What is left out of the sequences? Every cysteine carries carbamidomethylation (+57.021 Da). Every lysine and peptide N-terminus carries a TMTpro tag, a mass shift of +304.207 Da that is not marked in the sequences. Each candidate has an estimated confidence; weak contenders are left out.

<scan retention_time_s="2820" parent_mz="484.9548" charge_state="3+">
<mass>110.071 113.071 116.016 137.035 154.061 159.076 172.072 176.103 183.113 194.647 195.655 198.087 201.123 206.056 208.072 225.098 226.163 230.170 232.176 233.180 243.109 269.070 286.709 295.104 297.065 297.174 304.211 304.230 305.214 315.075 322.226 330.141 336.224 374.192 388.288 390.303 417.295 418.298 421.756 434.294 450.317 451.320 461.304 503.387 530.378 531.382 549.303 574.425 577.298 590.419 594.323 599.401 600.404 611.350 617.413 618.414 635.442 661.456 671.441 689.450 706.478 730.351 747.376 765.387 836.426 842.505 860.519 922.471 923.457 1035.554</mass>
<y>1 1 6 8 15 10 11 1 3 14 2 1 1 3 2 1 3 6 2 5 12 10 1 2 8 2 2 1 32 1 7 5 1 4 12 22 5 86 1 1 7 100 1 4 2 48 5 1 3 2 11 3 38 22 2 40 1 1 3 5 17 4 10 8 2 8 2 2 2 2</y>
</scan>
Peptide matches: unidentified
Neutral mass: 1451.843 Da

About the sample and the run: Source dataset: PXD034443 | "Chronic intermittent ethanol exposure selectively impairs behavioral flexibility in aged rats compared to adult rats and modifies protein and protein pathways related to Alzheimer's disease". Sample: Rattus norvegicus. Sample conditions: material: hippocampus; time: aged (70 weeks old at start); tmt mix: ethanol gavage and water gavage rats; fraction: 15. Proteins were proteolysed with trypsin. The spectra were recorded on Q Exactive HF.